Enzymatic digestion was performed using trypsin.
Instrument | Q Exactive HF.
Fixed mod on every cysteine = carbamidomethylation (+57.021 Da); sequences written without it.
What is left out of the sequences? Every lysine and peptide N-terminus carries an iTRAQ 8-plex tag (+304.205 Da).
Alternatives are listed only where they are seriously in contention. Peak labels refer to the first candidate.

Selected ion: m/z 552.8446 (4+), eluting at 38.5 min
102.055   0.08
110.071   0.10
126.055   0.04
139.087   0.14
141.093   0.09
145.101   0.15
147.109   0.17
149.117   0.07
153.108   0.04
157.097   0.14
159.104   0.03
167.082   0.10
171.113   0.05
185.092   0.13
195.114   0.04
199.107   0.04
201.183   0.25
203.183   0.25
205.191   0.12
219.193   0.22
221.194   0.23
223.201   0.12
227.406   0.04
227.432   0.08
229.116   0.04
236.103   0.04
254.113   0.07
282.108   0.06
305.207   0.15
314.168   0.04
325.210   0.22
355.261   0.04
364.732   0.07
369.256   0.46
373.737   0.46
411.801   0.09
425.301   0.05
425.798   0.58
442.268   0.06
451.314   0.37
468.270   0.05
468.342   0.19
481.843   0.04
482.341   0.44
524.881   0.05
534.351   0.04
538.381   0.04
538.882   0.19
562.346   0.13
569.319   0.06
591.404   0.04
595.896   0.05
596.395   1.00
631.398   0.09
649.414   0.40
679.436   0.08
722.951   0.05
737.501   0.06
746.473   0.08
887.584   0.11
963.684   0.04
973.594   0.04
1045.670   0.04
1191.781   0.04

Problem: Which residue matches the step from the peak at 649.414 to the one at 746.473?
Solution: That is a gap of 97.059, so it matches proline (P) (residue mass 97.053).

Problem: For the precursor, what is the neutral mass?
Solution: Using (m/z − 1.00728) × 4, the mass is 2207.349 Da.

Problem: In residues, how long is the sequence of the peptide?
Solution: Length: 12 residues.

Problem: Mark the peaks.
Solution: 451.314 y1 | 649.414 y3 | 325.210 y3 2+ | 746.473 y4 | 373.737 y4 2+ | 737.501 b1 | 369.256 b1 2+ | 425.798 b2 2+ | 963.684 b3 | 482.341 b3 2+ | 538.882 b4 2+ | 1191.781 b5 | 596.395 b5 2+ | 534.351 y2-H2O | 631.398 y3-H2O | 364.732 y4-H2O 2+ | 679.436 b7-H2O 2+ | 722.951 b8-H2O 2+ | 157.097 PS-CO internal | 171.113 PT-CO internal | 185.092 PS internal | 199.107 PT internal | 229.116 LD internal

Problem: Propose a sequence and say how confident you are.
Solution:
* KLLLDPSSPPTK (very strong, 99%)

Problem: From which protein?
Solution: Ragulator complex protein LAMTOR1 (LAMTOR1, A0A8C2P9X4), residues 20 to 31.

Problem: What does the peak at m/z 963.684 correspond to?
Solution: The peak at m/z 963.684 is b3: the first 3 residues (KLL), charge 1+.